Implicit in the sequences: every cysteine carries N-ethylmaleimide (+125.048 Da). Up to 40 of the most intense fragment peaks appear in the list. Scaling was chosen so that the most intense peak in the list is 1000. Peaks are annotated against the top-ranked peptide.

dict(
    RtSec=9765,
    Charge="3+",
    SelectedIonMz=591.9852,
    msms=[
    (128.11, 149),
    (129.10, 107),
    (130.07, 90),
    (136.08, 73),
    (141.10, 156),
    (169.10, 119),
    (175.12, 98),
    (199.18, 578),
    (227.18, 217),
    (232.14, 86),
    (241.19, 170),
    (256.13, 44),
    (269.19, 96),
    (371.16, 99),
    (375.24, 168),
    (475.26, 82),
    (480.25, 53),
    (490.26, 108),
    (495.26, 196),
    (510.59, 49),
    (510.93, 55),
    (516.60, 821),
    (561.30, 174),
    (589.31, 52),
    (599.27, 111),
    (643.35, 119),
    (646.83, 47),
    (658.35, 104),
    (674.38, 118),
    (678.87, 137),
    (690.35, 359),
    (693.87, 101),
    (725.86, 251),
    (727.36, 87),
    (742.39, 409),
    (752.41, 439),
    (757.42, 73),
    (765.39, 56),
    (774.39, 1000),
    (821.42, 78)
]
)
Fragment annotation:
- 175.12: y1
- 375.24: y3
- 490.26: y4
- 561.30: y5
- 674.38: y6
- 821.42: y7
- 475.26: y8++
- 589.31: y10++
- 646.83: y11++
- 690.35: y12++
- 725.86: y13++
- 774.39: y14++
- 516.60: y14+++
- 227.18: b2
- 757.42: y7-CH4SO
- 658.35: y12-CH4SO++
- 693.87: y13-CH4SO++
- 742.39: y14-CH4SO++
- 765.39: y14-H2O++
- 199.18: a2
- 141.10: int PA-CO
- 169.10: int PA
- 256.13: int PAS
- 371.16: int PASD
- 599.27: int PASDLD
Suggested sequence: LLPASDLDKM[Oxidation]IADSLR
Probability correct: 0.99
Mods: oxidation on M10
Chemical formula: C76H132N20O26S
Mass error: -0.3 ppm
Matched intensity: 74%
Bonds covered: 12 of 15
Taxon: Drosophila melanogaster
Order not fixed by the main ion series: L7-D8, S14-L15

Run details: In terms of species, the sample is from Drosophila melanogaster. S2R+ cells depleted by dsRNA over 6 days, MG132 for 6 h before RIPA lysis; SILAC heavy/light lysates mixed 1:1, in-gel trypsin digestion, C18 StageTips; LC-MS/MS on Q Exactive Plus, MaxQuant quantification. Sample details: strain: S2R+; material: cells; genotype: control knockdown (lacZ dsRNA). Digestion: trypsin. The spectra come from Q Exactive Plus, and fragmentation was by HCD.